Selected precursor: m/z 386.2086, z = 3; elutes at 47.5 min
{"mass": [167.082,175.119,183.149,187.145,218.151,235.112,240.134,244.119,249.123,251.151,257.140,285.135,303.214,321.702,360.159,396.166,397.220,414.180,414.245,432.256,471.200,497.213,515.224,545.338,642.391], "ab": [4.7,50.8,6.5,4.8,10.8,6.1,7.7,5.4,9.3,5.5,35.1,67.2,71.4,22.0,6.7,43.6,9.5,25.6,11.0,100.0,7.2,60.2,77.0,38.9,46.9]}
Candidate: HFETPIEKR
Estimated confidence: 85%
Other possibilities: HFETPLEKR (confidence 10%)
The I/L forms fit the peaks equally well.
Molecular formula: C52H81N15O15 | Calculated mass: 1155.6037 Da | Mass error: +0.3 ppm | Backbone bonds with an ion: 7 of 8 | Residues the ladder does not order: H1-F2
Annotation under the best match:
175.119,y1
303.214,y2
432.256,y3
545.338,y4
642.391,y5
321.702,y5^2
285.135,b2
414.180,b3
515.224,b4
414.245,y3-18
396.166,b3-18
497.213,b4-18
257.140,a2

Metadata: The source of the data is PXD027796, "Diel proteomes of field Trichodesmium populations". Recorded for this sample: organism: Trichodesmium; material: colonies of mixed morphology; setting: open ocean surface, subtropical Atlantic; extract: SDS protein extract, tryptic digest. For digestion, trypsin was used. Tandem mass spectra were obtained on Q Exactive HF.